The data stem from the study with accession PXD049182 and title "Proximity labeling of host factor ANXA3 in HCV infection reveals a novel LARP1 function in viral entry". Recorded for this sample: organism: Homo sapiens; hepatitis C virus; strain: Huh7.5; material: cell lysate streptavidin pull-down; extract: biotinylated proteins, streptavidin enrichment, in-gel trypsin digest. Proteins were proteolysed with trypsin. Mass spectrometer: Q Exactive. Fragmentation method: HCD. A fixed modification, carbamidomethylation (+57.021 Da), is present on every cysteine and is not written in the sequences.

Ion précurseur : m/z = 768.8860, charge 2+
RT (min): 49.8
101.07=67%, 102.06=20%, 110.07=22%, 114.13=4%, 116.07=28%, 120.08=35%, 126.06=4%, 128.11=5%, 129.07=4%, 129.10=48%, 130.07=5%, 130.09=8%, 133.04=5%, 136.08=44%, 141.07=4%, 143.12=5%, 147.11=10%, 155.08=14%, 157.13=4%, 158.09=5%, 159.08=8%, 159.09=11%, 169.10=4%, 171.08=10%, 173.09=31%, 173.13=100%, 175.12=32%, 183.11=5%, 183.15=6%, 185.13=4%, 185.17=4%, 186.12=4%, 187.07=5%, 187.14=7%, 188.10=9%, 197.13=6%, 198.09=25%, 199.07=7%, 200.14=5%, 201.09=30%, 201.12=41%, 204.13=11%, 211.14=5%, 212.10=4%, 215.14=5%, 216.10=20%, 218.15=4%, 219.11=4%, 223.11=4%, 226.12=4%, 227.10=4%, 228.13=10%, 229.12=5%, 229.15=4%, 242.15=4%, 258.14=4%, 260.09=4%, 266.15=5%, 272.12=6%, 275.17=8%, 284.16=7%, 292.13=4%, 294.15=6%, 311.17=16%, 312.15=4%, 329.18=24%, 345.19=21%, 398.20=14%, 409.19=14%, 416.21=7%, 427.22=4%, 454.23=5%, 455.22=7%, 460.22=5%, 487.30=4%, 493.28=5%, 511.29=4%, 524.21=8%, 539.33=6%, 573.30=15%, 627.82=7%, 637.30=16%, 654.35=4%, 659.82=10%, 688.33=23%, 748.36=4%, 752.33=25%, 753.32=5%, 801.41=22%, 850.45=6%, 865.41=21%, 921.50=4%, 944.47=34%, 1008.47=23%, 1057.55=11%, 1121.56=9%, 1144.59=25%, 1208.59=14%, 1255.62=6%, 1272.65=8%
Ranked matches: {"TVQSLE(+14.02)IDLDSM(+15.99)R": "90%"}
Mods: methylation on E6 and oxidation on M12
Calculated monoisotopic mass: 1535.7501 Da
Precursor mass error: +4.8 ppm
Intensity explained: 49%
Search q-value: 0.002
Observed mass: 1535.757 Da
Order not shown by the fragments: T1-V2, S11-M12
Peaks accounted for: 175.12 y1+ | 409.19 y3+ | 524.21 y4+ | 637.30 y5+ | 752.33 y6+ | 865.41 y7+ | 1008.47 y8+ | 1121.56 y9+ | 1208.59 y10+ | 201.12 b2+ | 329.18 b3+ | 416.21 b4+ | 158.09 y1-NH3+ | 345.19 y3-CH4SO+ | 460.22 y4-CH4SO+ | 573.30 y5-CH4SO+ | 688.33 y6-CH4SO+ | 801.41 y7-CH4SO+ | 944.47 y8-CH4SO+ | 1057.55 y9-CH4SO+ | 1144.59 y10-CH4SO+ | 1272.65 y11-CH4SO+ | 659.82 y11-H2O++ | 183.11 b2-H2O+ | 311.17 b3-H2O+ | 398.20 b4-H2O+ | 511.29 b5-H2O+ | 654.35 b6-H2O+ | 173.13 a2+ | 101.07 imm(Q)